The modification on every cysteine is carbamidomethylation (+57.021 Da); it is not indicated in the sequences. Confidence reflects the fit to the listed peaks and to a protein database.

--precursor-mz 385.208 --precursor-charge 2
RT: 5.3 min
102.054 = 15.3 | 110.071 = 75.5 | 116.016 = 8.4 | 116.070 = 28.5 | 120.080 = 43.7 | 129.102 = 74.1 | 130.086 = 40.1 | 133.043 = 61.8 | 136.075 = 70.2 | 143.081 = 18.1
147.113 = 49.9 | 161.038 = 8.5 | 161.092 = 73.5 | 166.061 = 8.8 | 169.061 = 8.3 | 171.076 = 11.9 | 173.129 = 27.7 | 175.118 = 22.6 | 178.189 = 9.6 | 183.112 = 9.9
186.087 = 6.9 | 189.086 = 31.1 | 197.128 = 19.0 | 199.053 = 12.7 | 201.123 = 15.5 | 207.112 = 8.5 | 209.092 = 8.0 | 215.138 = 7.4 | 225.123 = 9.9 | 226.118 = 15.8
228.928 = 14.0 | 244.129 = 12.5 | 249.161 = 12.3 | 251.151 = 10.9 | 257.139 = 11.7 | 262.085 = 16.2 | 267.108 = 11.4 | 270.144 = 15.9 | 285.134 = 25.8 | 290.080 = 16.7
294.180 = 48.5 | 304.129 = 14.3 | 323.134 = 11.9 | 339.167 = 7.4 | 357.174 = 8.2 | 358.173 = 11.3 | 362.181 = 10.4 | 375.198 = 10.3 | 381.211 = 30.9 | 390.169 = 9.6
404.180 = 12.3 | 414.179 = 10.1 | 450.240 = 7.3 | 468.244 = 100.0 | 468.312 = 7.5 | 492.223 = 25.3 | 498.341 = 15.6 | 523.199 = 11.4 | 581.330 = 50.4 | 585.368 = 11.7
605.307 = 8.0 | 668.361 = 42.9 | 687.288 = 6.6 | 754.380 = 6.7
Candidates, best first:
  TSISSFK: 85%
  TSLSSFK: 15%
Calculated monoisotopic mass: 768.4018 Da
Bond coverage: 6 of 6
Order not fixed by the main ion series: none
Peak assignments (top candidate): y4 468.244; y1-H2O 129.102; a2 161.092; y5 581.330; y1 147.113; y2 294.180; F immonium 120.080; y6 668.361; y1-NH3 130.086; b2 189.086; y3 381.211; b2-H2O 171.076; y4-H2O 450.240

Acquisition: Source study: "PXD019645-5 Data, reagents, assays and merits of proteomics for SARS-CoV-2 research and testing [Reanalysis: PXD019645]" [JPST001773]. Proteins were subjected to digestion with trypsin. Data were collected on Orbitrap Fusion Lumos.